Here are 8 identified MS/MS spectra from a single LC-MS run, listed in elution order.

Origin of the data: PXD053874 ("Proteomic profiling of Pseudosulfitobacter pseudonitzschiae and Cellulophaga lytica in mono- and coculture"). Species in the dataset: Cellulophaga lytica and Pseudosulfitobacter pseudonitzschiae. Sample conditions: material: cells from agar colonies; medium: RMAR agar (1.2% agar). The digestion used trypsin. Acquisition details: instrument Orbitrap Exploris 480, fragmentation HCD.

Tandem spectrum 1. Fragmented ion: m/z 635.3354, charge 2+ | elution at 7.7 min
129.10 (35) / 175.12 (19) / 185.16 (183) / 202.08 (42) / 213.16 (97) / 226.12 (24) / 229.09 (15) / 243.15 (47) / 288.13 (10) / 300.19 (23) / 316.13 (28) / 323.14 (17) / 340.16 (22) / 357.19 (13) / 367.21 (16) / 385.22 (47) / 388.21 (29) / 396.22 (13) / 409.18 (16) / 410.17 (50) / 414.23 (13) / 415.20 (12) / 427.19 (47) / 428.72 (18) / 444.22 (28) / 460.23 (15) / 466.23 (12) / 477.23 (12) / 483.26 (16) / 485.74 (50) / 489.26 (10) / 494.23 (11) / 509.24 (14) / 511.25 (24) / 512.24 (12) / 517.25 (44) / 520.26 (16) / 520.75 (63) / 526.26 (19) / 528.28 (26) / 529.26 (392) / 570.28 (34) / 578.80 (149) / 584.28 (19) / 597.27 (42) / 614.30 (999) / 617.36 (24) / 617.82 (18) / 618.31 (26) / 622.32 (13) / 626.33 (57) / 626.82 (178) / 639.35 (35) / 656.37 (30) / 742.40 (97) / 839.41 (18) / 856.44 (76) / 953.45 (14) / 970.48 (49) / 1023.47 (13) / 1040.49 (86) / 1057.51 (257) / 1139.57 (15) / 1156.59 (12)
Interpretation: IVSNNKPGGNNR - confident, 99%
Explained intensity: 87%
Protein: Translation initiation factor IF-2 (infB, F0RCH9)
Neutral mass: 1268.656 Da
Annotated peaks:
129.10 (35) <none> / 175.12 (19) <y1> / 185.16 (183) <a2> / 202.08 (42) <internal SN> / 213.16 (97) <b2> / 226.12 (24) <none> / 229.09 (15) <internal NN> / 243.15 (47) <internal NK> / 288.13 (10) <none> / 300.19 (23) <b3> / 316.13 (28) <internal SNN> / 323.14 (17) <none> / 340.16 (22) <none> / 357.19 (13) <internal NNK> / 367.21 (16) <none> / 385.22 (47) <none> / 388.21 (29) <none> / 396.22 (13) <b4-H2O> / 409.18 (16) <none> / 410.17 (50) <none> / 414.23 (13) <b4> / 415.20 (12) <internal VSNN> / 427.19 (47) <none> / 428.72 (18) <y8^2> / 444.22 (28) <internal SNNK> / 460.23 (15) <y4> / 466.23 (12) <none> / 477.23 (12) <y9-NH3^2> / 483.26 (16) <none> / 485.74 (50) <y9^2> / 489.26 (10) <none> / 494.23 (11) <none> / 509.24 (14) <none> / 511.25 (24) <b5-NH3> / 512.24 (12) <none> / 517.25 (44) <y5> / 520.26 (16) <y10-H2O^2> / 520.75 (63) <y10-NH3^2> / 526.26 (19) <none> / 528.28 (26) <b5> / 529.26 (392) <y10^2> / 570.28 (34) <y11-NH3^2> / 578.80 (149) <y11^2> / 584.28 (19) <none> / 597.27 (42) <y6-NH3> / 614.30 (999) <y6> / 617.36 (24) <none> / 617.82 (18) <none> / 618.31 (26) <none> / 622.32 (13) <none> / 626.33 (57) <prec-H2O^2> / 626.82 (178) <prec-NH3^2> / 639.35 (35) <b6-NH3> / 656.37 (30) <b6> / 742.40 (97) <y7> / 839.41 (18) <y8-NH3> / 856.44 (76) <y8> / 953.45 (14) <y9-NH3> / 970.48 (49) <y9> / 1023.47 (13) <none> / 1040.49 (86) <y10-NH3> / 1057.51 (257) <y10> / 1139.57 (15) <y11-NH3> / 1156.59 (12) <y11>

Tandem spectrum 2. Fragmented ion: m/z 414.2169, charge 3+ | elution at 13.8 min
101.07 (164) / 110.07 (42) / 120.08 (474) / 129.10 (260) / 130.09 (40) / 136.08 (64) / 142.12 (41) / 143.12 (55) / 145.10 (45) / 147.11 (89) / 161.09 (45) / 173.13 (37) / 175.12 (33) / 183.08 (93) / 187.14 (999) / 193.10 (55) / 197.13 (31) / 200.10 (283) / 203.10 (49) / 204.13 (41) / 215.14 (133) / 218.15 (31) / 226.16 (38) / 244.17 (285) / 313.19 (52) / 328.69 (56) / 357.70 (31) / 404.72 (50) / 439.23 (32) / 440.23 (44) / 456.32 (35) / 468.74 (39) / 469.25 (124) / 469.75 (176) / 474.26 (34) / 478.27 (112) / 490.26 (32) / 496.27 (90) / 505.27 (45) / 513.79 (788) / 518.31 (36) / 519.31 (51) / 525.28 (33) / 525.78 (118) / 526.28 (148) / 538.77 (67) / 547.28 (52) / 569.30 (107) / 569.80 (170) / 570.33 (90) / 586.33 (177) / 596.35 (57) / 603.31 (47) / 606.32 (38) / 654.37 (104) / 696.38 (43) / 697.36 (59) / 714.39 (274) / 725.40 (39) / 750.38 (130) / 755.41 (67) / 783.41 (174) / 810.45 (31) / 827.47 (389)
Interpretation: FNTKFEAQQK - fairly confident, 90%
Explained intensity: 18%
Protein: Sporulation domain-containing protein (Celly_1855, F0RCI1)
Neutral mass: 1239.629 Da
Annotated peaks:
101.07 (164) <imm(Q)> / 110.07 (42) <none> / 120.08 (474) <imm(F)> / 129.10 (260) <y1-H2O> / 130.09 (40) <y1-NH3> / 136.08 (64) <none> / 142.12 (41) <none> / 143.12 (55) <none> / 145.10 (45) <none> / 147.11 (89) <y1> / 161.09 (45) <none> / 173.13 (37) <none> / 175.12 (33) <none> / 183.08 (93) <none> / 187.14 (999) <none> / 193.10 (55) <none> / 197.13 (31) <none> / 200.10 (283) <none> / 203.10 (49) <none> / 204.13 (41) <none> / 215.14 (133) <none> / 218.15 (31) <none> / 226.16 (38) <none> / 244.17 (285) <none> / 313.19 (52) <none> / 328.69 (56) <none> / 357.70 (31) <none> / 404.72 (50) <none> / 439.23 (32) <none> / 440.23 (44) <none> / 456.32 (35) <none> / 468.74 (39) <none> / 469.25 (124) <none> / 469.75 (176) <none> / 474.26 (34) <y4> / 478.27 (112) <none> / 490.26 (32) <y8^2> / 496.27 (90) <none> / 505.27 (45) <none> / 513.79 (788) <none> / 518.31 (36) <none> / 519.31 (51) <none> / 525.28 (33) <none> / 525.78 (118) <none> / 526.28 (148) <none> / 538.77 (67) <y9-NH3^2> / 547.28 (52) <y9^2> / 569.30 (107) <none> / 569.80 (170) <none> / 570.33 (90) <none> / 586.33 (177) <none> / 596.35 (57) <none> / 603.31 (47) <y5> / 606.32 (38) <none> / 654.37 (104) <none> / 696.38 (43) <none> / 697.36 (59) <none> / 714.39 (274) <none> / 725.40 (39) <none> / 750.38 (130) <y6> / 755.41 (67) <none> / 783.41 (174) <none> / 810.45 (31) <none> / 827.47 (389) <none>

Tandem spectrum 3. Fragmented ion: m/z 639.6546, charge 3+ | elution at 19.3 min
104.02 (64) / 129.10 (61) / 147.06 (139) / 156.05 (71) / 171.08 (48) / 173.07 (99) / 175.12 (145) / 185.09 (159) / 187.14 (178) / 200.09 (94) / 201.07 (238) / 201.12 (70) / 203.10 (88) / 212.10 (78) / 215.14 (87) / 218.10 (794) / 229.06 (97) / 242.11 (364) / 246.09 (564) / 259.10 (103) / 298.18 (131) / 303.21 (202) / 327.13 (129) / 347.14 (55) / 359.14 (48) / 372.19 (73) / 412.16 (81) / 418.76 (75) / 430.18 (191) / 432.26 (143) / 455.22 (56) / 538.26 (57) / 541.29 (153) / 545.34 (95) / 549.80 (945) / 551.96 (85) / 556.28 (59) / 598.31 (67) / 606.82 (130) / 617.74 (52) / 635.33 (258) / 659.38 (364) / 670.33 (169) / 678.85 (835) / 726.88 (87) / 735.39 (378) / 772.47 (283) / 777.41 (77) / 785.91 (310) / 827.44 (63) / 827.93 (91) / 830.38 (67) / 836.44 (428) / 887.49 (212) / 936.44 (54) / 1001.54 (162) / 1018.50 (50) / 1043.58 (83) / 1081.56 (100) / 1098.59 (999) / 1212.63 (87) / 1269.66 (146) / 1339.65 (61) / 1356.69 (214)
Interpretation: AC[+71.0371]TTISGNPNDINIEKR - fairly confident, 90%
Protein: Uncharacterized protein (Celly_1095, F0RFH6)
Neutral mass: 1915.942 Da
Annotated peaks:
104.02 (64) <none> / 129.10 (61) <none> / 147.06 (139) <none> / 156.05 (71) <none> / 171.08 (48) <none> / 173.07 (99) <none> / 175.12 (145) <y1> / 185.09 (159) <internal TT-H2O> / 187.14 (178) <internal TI-CO> / 200.09 (94) <none> / 201.07 (238) <none> / 201.12 (70) <internal IS> / 203.10 (88) <internal TT> / 212.10 (78) <internal NP> / 215.14 (87) <internal TI> / 218.10 (794) <a2> / 229.06 (97) <none> / 242.11 (364) <none> / 246.09 (564) <b2> / 259.10 (103) <internal SGN> / 298.18 (131) <none> / 303.21 (202) <y2> / 327.13 (129) <internal PND> / 347.14 (55) <b3> / 359.14 (48) <none> / 372.19 (73) <internal ISGN> / 412.16 (81) <none> / 418.76 (75) <none> / 430.18 (191) <b4-H2O> / 432.26 (143) <y3> / 455.22 (56) <none> / 538.26 (57) <none> / 541.29 (153) <y9-NH3^2> / 545.34 (95) <y4> / 549.80 (945) <y9^2> / 551.96 (85) <none> / 556.28 (59) <none> / 598.31 (67) <y10-NH3^2> / 606.82 (130) <y10^2> / 617.74 (52) <none> / 635.33 (258) <y11^2> / 659.38 (364) <y5> / 670.33 (169) <y12-NH3^2> / 678.85 (835) <y12^2> / 726.88 (87) <y13-NH3^2> / 735.39 (378) <y13^2> / 772.47 (283) <y6> / 777.41 (77) <y14-NH3^2> / 785.91 (310) <y14^2> / 827.44 (63) <none> / 827.93 (91) <y15-NH3^2> / 830.38 (67) <none> / 836.44 (428) <y15^2> / 887.49 (212) <y7> / 936.44 (54) <none> / 1001.54 (162) <y8> / 1018.50 (50) <none> / 1043.58 (83) <none> / 1081.56 (100) <y9-NH3> / 1098.59 (999) <y9> / 1212.63 (87) <y10> / 1269.66 (146) <y11> / 1339.65 (61) <none> / 1356.69 (214) <y12>

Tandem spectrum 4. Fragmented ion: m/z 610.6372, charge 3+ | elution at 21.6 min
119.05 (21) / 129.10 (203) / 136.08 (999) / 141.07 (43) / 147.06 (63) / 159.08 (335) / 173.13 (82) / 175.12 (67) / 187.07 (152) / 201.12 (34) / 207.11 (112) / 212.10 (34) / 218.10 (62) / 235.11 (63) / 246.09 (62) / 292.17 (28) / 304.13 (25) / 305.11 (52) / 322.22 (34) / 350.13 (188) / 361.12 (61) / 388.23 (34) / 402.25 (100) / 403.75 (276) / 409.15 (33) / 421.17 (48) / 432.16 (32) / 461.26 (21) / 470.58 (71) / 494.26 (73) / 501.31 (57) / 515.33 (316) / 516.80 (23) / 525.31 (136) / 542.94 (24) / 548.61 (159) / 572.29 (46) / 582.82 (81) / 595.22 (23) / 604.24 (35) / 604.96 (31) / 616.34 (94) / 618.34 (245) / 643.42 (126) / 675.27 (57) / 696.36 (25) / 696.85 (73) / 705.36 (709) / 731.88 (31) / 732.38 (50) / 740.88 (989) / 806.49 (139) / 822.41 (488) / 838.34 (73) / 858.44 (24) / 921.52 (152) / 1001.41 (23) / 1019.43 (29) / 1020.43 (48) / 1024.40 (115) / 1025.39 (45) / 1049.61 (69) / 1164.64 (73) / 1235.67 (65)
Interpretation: DAYAC[+71.0371]ADKDYKLNIR - fairly confident, 90%
Protein: Phosphoenolpyruvate carboxykinase (ATP) (pckA, F0RDJ9)
Neutral mass: 1828.890 Da
Annotated peaks:
119.05 (21) <none> / 129.10 (203) <none> / 136.08 (999) <imm(Y)> / 141.07 (43) <none> / 147.06 (63) <none> / 159.08 (335) <a2> / 173.13 (82) <none> / 175.12 (67) <y1> / 187.07 (152) <b2> / 201.12 (34) <none> / 207.11 (112) <internal AY-CO> / 212.10 (34) <none> / 218.10 (62) <internal AC[+71.0371]-CO> / 235.11 (63) <internal AY> / 246.09 (62) <internal AC[+71.0371]> / 292.17 (28) <internal YK> / 304.13 (25) <none> / 305.11 (52) <none> / 322.22 (34) <y5^2> / 350.13 (188) <b3> / 361.12 (61) <internal C[+71.0371]AD> / 388.23 (34) <none> / 402.25 (100) <y3> / 403.75 (276) <y6^2> / 409.15 (33) <internal YAC[+71.0371]> / 421.17 (48) <b4> / 432.16 (32) <internal AC[+71.0371]AD> / 461.26 (21) <y7^2> / 470.58 (71) <none> / 494.26 (73) <y12^3> / 501.31 (57) <none> / 515.33 (316) <y4> / 516.80 (23) <y8-NH3^2> / 525.31 (136) <y8^2> / 542.94 (24) <none> / 548.61 (159) <y13^3> / 572.29 (46) <y14^3> / 582.82 (81) <y9^2> / 595.22 (23) <b5> / 604.24 (35) <none> / 604.96 (31) <prec-NH3^3> / 616.34 (94) <none> / 618.34 (245) <y10^2> / 643.42 (126) <y5> / 675.27 (57) <none> / 696.36 (25) <y11-H2O^2> / 696.85 (73) <y11-NH3^2> / 705.36 (709) <y11^2> / 731.88 (31) <y12-H2O^2> / 732.38 (50) <y12-NH3^2> / 740.88 (989) <y12^2> / 806.49 (139) <y6> / 822.41 (488) <y13^2> / 838.34 (73) <none> / 858.44 (24) <none> / 921.52 (152) <y7> / 1001.41 (23) <none> / 1019.43 (29) <none> / 1020.43 (48) <none> / 1024.40 (115) <b9> / 1025.39 (45) <none> / 1049.61 (69) <y8> / 1164.64 (73) <y9> / 1235.67 (65) <y10>

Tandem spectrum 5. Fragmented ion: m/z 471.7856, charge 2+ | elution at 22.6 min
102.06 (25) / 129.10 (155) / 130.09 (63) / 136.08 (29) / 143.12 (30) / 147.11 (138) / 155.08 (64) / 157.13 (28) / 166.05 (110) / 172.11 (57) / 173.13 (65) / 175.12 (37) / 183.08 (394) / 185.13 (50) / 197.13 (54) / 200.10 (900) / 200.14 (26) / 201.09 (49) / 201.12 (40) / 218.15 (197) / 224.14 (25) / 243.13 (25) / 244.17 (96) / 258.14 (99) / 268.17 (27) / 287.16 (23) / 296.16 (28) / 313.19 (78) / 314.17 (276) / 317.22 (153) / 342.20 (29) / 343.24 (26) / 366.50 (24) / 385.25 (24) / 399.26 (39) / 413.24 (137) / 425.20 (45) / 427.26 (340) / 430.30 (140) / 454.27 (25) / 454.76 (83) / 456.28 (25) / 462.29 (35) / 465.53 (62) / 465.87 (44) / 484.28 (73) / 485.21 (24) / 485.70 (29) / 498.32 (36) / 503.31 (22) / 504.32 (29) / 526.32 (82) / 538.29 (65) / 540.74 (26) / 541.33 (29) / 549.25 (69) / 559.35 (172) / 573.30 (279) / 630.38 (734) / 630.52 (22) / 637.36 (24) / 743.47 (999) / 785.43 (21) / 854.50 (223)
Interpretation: AQIAELVAK - confident, 99%
Explained intensity: 74%
Protein: Arginine--tRNA ligase (argS, F0RF25)
Neutral mass: 941.557 Da
Annotated peaks:
102.06 (25) <imm(E)> / 129.10 (155) <y1-H2O> / 130.09 (63) <y1-NH3> / 136.08 (29) <none> / 143.12 (30) <none> / 147.11 (138) <y1> / 155.08 (64) <none> / 157.13 (28) <internal IA-CO> / 166.05 (110) <none> / 172.11 (57) <a2> / 173.13 (65) <none> / 175.12 (37) <none> / 183.08 (394) <b2-NH3> / 185.13 (50) <internal IA> / 197.13 (54) <none> / 200.10 (900) <b2> / 200.14 (26) <y2-H2O> / 201.09 (49) <internal AE> / 201.12 (40) <y2-NH3> / 218.15 (197) <y2> / 224.14 (25) <none> / 243.13 (25) <internal EL> / 244.17 (96) <none> / 258.14 (99) <none> / 268.17 (27) <none> / 287.16 (23) <none> / 296.16 (28) <b3-NH3> / 313.19 (78) <b3> / 314.17 (276) <internal IAE> / 317.22 (153) <y3> / 342.20 (29) <internal ELV> / 343.24 (26) <none> / 366.50 (24) <none> / 385.25 (24) <none> / 399.26 (39) <none> / 413.24 (137) <internal AELV> / 425.20 (45) <none> / 427.26 (340) <y8-H2O^2> / 430.30 (140) <y4> / 454.27 (25) <none> / 454.76 (83) <none> / 456.28 (25) <none> / 462.29 (35) <none> / 465.53 (62) <none> / 465.87 (44) <none> / 484.28 (73) <none> / 485.21 (24) <none> / 485.70 (29) <none> / 498.32 (36) <none> / 503.31 (22) <none> / 504.32 (29) <none> / 526.32 (82) <none> / 538.29 (65) <none> / 540.74 (26) <none> / 541.33 (29) <y5-H2O> / 549.25 (69) <none> / 559.35 (172) <y5> / 573.30 (279) <none> / 630.38 (734) <y6> / 630.52 (22) <none> / 637.36 (24) <none> / 743.47 (999) <y7> / 785.43 (21) <none> / 854.50 (223) <y8-NH3>

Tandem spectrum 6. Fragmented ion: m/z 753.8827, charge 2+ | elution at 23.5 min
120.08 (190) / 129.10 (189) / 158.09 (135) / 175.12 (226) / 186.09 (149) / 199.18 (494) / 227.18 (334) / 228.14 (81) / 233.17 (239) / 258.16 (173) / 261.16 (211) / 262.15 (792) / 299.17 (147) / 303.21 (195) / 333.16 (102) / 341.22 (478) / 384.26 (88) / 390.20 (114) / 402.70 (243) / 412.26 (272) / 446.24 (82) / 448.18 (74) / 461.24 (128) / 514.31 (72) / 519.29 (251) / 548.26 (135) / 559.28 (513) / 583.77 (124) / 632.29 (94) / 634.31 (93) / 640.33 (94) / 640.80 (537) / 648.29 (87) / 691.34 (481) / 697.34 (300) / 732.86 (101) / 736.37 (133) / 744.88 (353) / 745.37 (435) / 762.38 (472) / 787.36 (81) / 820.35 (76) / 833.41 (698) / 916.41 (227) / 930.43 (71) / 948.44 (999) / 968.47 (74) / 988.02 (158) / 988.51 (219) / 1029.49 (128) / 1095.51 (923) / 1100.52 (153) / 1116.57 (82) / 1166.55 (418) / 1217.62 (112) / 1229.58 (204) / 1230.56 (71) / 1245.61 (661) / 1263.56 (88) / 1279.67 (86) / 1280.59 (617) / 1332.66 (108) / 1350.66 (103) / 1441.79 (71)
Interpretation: LLNAFDAAGDTDRK - confident, 99%
Explained intensity: 63%
Protein: RagB/SusD domain-containing protein (Celly_2351, F0RGW6)
Neutral mass: 1505.751 Da
Annotated peaks:
120.08 (190) <imm(F)> / 129.10 (189) <y1-H2O> / 158.09 (135) <internal NA-CO> / 175.12 (226) <none> / 186.09 (149) <internal NA> / 199.18 (494) <a2> / 227.18 (334) <b2> / 228.14 (81) <internal LN> / 233.17 (239) <none> / 258.16 (173) <none> / 261.16 (211) <none> / 262.15 (792) <none> / 299.17 (147) <internal LNA> / 303.21 (195) <y2> / 333.16 (102) <internal NAF> / 341.22 (478) <b3> / 384.26 (88) <a4> / 390.20 (114) <none> / 402.70 (243) <none> / 412.26 (272) <b4> / 446.24 (82) <internal LNAF> / 448.18 (74) <internal NAFD> / 461.24 (128) <none> / 514.31 (72) <none> / 519.29 (251) <y4> / 548.26 (135) <y10^2> / 559.28 (513) <none> / 583.77 (124) <y11^2> / 632.29 (94) <none> / 634.31 (93) <y5> / 640.33 (94) <none> / 640.80 (537) <y12^2> / 648.29 (87) <none> / 691.34 (481) <y6> / 697.34 (300) <y13^2> / 732.86 (101) <none> / 736.37 (133) <none> / 744.88 (353) <prec-H2O^2> / 745.37 (435) <prec-H2O^2 M+1> / 762.38 (472) <y7> / 787.36 (81) <none> / 820.35 (76) <none> / 833.41 (698) <y8> / 916.41 (227) <none> / 930.43 (71) <y9-H2O> / 948.44 (999) <y9> / 968.47 (74) <none> / 988.02 (158) <none> / 988.51 (219) <none> / 1029.49 (128) <none> / 1095.51 (923) <y10> / 1100.52 (153) <none> / 1116.57 (82) <none> / 1166.55 (418) <y11> / 1217.62 (112) <none> / 1229.58 (204) <none> / 1230.56 (71) <none> / 1245.61 (661) <none> / 1263.56 (88) <y12-NH3> / 1279.67 (86) <none> / 1280.59 (617) <y12> / 1332.66 (108) <none> / 1350.66 (103) <none> / 1441.79 (71) <none>

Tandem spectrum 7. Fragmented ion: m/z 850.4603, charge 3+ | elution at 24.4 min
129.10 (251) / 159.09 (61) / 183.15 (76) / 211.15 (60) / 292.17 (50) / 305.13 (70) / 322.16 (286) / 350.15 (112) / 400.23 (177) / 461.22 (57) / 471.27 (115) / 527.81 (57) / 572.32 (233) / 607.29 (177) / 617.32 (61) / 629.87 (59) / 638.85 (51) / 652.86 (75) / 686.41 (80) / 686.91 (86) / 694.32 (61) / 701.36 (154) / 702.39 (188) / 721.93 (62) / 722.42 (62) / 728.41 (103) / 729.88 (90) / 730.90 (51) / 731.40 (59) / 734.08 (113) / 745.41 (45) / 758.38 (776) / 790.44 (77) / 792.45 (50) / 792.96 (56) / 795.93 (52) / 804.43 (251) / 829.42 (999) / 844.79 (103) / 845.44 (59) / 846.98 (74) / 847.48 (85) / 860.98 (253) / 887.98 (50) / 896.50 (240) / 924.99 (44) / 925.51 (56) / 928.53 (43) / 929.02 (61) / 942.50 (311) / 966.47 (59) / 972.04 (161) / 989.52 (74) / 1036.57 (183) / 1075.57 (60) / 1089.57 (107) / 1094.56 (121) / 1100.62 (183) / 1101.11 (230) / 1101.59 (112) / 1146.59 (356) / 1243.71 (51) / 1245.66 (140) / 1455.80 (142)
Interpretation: WYKESGSKKPIVGFIAGETAPAGR - confident, 99%
Explained intensity: 80%
Protein: Succinate--CoA ligase [ADP-forming] subunit alpha (sucD, F0RCP9)
Neutral mass: 2548.359 Da
Annotated peaks:
129.10 (251) <none> / 159.09 (61) <imm(W)> / 183.15 (76) <internal PI-CO> / 211.15 (60) <internal PI> / 292.17 (50) <internal YK> / 305.13 (70) <none> / 322.16 (286) <a2> / 350.15 (112) <b2> / 400.23 (177) <y4> / 461.22 (57) <b3-NH3> / 471.27 (115) <y5> / 527.81 (57) <none> / 572.32 (233) <y6> / 607.29 (177) <b4> / 617.32 (61) <none> / 629.87 (59) <none> / 638.85 (51) <none> / 652.86 (75) <b11^2> / 686.41 (80) <none> / 686.91 (86) <none> / 694.32 (61) <b5> / 701.36 (154) <y7> / 702.39 (188) <b12^2> / 721.93 (62) <none> / 722.42 (62) <none> / 728.41 (103) <y15^2> / 729.88 (90) <none> / 730.90 (51) <b13^2> / 731.40 (59) <b13^2 M+1> / 734.08 (113) <y22^3> / 745.41 (45) <none> / 758.38 (776) <y8> / 790.44 (77) <none> / 792.45 (50) <y16^2> / 792.96 (56) <y16^2 M+1> / 795.93 (52) <b14-NH3^2> / 804.43 (251) <b14^2> / 829.42 (999) <y9> / 844.79 (103) <prec-NH3^3> / 845.44 (59) <none> / 846.98 (74) <none> / 847.48 (85) <none> / 860.98 (253) <b15^2> / 887.98 (50) <b16-NH3^2> / 896.50 (240) <b16^2> / 924.99 (44) <b17^2> / 925.51 (56) <none> / 928.53 (43) <y19^2> / 929.02 (61) <none> / 942.50 (311) <y10> / 966.47 (59) <b8> / 972.04 (161) <y20^2> / 989.52 (74) <b18^2> / 1036.57 (183) <y21^2> / 1075.57 (60) <b20^2> / 1089.57 (107) <y11> / 1094.56 (121) <b9> / 1100.62 (183) <y22^2> / 1101.11 (230) <none> / 1101.59 (112) <none> / 1146.59 (356) <y12> / 1243.71 (51) <none> / 1245.66 (140) <y13> / 1455.80 (142) <y15>

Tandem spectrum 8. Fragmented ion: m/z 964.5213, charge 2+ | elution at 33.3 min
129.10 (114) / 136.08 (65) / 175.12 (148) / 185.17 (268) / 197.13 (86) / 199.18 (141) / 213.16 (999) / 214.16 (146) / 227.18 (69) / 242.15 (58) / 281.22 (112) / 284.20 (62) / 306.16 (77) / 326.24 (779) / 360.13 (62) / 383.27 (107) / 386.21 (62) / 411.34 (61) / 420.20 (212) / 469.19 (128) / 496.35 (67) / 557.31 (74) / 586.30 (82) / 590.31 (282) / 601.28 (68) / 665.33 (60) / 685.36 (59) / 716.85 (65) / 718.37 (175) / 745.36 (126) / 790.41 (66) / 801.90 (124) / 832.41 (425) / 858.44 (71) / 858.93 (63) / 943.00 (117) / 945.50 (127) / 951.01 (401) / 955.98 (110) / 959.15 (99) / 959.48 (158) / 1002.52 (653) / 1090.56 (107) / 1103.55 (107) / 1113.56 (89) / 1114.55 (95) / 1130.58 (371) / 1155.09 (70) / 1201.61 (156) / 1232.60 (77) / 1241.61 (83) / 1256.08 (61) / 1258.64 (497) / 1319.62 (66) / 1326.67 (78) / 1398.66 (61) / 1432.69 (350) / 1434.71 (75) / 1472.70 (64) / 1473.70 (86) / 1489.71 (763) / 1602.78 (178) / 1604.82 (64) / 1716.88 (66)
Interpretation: IVIIGC[+71.0371]GAQGLNQGLNMR - fairly confident, 90%
Protein: Ketol-acid reductoisomerase (NADP(+)) (ilvC, F0RAY9)
Neutral mass: 1927.028 Da
Annotated peaks:
129.10 (114) <none> / 136.08 (65) <none> / 175.12 (148) <y1> / 185.17 (268) <a2> / 197.13 (86) <none> / 199.18 (141) <internal II-CO> / 213.16 (999) <b2> / 214.16 (146) <none> / 227.18 (69) <internal II> / 242.15 (58) <none> / 281.22 (112) <none> / 284.20 (62) <internal IIG> / 306.16 (77) <y2> / 326.24 (779) <b3> / 360.13 (62) <internal GC[+71.0371]GA> / 383.27 (107) <internal VIIG> / 386.21 (62) <none> / 411.34 (61) <none> / 420.20 (212) <y3> / 469.19 (128) <none> / 496.35 (67) <b5> / 557.31 (74) <none> / 586.30 (82) <none> / 590.31 (282) <y5> / 601.28 (68) <none> / 665.33 (60) <none> / 685.36 (59) <none> / 716.85 (65) <y13^2> / 718.37 (175) <y6> / 745.36 (126) <y14^2> / 790.41 (66) <none> / 801.90 (124) <y15^2> / 832.41 (425) <y7> / 858.44 (71) <y16^2> / 858.93 (63) <none> / 943.00 (117) <none> / 945.50 (127) <y8> / 951.01 (401) <none> / 955.98 (110) <none> / 959.15 (99) <none> / 959.48 (158) <none> / 1002.52 (653) <y9> / 1090.56 (107) <none> / 1103.55 (107) <none> / 1113.56 (89) <y10-NH3> / 1114.55 (95) <none> / 1130.58 (371) <y10> / 1155.09 (70) <none> / 1201.61 (156) <y11> / 1232.60 (77) <none> / 1241.61 (83) <y12-NH3> / 1256.08 (61) <none> / 1258.64 (497) <y12> / 1319.62 (66) <none> / 1326.67 (78) <none> / 1398.66 (61) <none> / 1432.69 (350) <y13> / 1434.71 (75) <none> / 1472.70 (64) <none> / 1473.70 (86) <none> / 1489.71 (763) <y14> / 1602.78 (178) <y15> / 1604.82 (64) <none> / 1716.88 (66) <none>